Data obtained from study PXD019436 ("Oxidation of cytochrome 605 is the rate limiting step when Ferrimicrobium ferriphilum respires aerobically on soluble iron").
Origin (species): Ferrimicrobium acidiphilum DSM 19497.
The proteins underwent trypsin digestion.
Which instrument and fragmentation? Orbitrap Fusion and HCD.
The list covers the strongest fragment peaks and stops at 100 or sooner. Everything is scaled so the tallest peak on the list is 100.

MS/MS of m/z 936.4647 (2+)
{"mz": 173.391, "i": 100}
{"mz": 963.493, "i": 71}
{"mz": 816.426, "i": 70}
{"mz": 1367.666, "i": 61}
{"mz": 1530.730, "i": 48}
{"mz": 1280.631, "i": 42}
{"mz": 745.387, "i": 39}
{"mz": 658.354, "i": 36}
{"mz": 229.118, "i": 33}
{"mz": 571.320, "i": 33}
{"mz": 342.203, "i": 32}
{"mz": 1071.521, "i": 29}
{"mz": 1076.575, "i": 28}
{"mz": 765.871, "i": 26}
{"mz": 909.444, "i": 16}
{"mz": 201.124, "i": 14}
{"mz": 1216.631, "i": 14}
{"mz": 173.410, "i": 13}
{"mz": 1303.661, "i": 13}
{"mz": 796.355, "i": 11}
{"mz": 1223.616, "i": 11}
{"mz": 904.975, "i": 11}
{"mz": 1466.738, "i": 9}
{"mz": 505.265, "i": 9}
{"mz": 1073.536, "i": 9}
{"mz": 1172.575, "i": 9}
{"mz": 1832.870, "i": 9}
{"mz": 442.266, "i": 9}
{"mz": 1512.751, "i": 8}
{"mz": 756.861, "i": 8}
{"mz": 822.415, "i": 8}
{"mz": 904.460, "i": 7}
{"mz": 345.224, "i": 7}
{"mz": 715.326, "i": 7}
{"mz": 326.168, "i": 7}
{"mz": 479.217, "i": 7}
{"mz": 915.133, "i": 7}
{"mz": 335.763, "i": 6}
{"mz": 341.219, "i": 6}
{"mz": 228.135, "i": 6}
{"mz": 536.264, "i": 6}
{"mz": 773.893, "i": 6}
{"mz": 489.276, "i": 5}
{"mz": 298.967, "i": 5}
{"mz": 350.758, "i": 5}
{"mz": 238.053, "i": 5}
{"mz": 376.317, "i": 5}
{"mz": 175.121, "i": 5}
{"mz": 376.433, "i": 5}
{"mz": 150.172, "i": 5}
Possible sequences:
- DLIYSGM[Oxidation]LFASSPEGLR (0.99)
Modifications: oxidation on M7
Monoisotopic mass: 1870.9135 Da
Error: +0.7 ppm
Matched intensity: 68%
Cleavages seen: 13 of 16
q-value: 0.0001
Protein match: DNA polymerase III subunit beta (dnaN, A0A0D8FT37)
Order taken from the database: D1-L2, P13-E14, G15-L16
Annotated peaks:
y1	175.12
y3	345.22
y5	571.32
y6	658.35
y7	745.39
y8	816.43
y9	963.49
y10	1076.58
y11	1223.62
y12	1280.63
y13	1367.67
y14	1530.73
y14^2+	765.87
y15^2+	822.42
b2	229.12
b3	342.20
b4	505.27
b7	796.36
b8	909.44
y12-CH4SO	1216.63
y13-CH4SO	1303.66
y14-CH4SO	1466.74
y14-H2O^2+	756.86
a2	201.12